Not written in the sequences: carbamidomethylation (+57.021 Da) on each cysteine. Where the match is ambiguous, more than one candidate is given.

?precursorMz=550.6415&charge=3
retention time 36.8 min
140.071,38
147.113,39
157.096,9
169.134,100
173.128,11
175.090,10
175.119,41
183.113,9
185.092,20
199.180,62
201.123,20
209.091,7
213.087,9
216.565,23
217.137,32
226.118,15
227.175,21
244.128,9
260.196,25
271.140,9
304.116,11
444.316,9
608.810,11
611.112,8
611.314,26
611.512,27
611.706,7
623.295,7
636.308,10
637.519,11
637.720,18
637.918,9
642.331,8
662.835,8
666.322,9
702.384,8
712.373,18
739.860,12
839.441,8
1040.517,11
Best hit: LIVGNISNHQLTQGR, 90%
Modifications: none | Monoisotopic mass: 1648.9009 Da | Mass error: +1.1 ppm | Intensity explained: 25% | Bond coverage: 6 of 14 | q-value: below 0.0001 | From protein: Calpain-6 (CAPN6, E1BJ18) | Location: 63-77 | Measured neutral mass: 1648.903 Da | Order not shown by the fragments: G4-I6, S7-N8, Q10-G14
Matched peaks:
y1: 175.119
y6: 702.384
y7: 839.441
y9: 1040.517
y12 2+: 662.835
y13 2+: 712.373
b2: 227.175
a2: 199.180
internal VGN: 271.140

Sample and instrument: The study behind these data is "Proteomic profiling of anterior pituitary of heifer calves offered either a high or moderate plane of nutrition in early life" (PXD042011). Sample from Bos taurus. Conditions of this sample: material: anterior pituitary; time: 21 weeks of age. The protease used was trypsin. For these measurements the instrument was Q Exactive HF and fragmentation was done by HCD.